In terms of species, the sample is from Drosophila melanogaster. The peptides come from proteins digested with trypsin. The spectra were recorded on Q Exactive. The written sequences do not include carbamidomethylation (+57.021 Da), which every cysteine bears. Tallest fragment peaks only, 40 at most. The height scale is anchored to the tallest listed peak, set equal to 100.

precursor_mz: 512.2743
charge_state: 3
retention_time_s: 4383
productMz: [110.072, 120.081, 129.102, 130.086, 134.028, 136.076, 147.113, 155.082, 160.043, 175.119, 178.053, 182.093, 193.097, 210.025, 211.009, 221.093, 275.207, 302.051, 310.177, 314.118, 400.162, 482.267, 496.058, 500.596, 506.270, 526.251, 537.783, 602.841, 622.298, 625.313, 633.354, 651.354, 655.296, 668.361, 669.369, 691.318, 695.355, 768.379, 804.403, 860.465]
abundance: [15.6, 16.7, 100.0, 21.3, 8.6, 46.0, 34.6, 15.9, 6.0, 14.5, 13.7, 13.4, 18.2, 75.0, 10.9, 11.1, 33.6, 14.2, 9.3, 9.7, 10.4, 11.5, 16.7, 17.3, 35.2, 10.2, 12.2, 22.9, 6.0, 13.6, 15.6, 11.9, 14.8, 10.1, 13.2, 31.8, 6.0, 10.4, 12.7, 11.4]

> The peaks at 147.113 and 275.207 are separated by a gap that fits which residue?
The gap is 128.094, which matches lysine (K), residue mass 128.095.

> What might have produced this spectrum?
QAMLQAMKDKDKK
Certainty: 99%

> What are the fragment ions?
129.10 is y1-H2O+, 506.27 is precursor-H2O+++, 147.11 is y1+, 275.21 is y2+, 602.84 is y10++, 130.09 is y1-NH3+, 633.35 is y5+, 625.31 is b6-H2O+, 182.09 is b2-H2O+, 537.78 is y9-NH3++, 482.27 is y8++, 668.36 is y11++, 314.12 is b3-NH3+, 622.30 is b11-NH3++

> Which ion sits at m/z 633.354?
The identity of the m/z 633.354 peak is y5+: the last 5 residues (DKDKK), charge 1+.

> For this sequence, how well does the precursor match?
Since the calculated m/z is 512.2742, the error works out to +0.2 ppm.

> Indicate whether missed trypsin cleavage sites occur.
After K8, K10 and K12; 3 in total.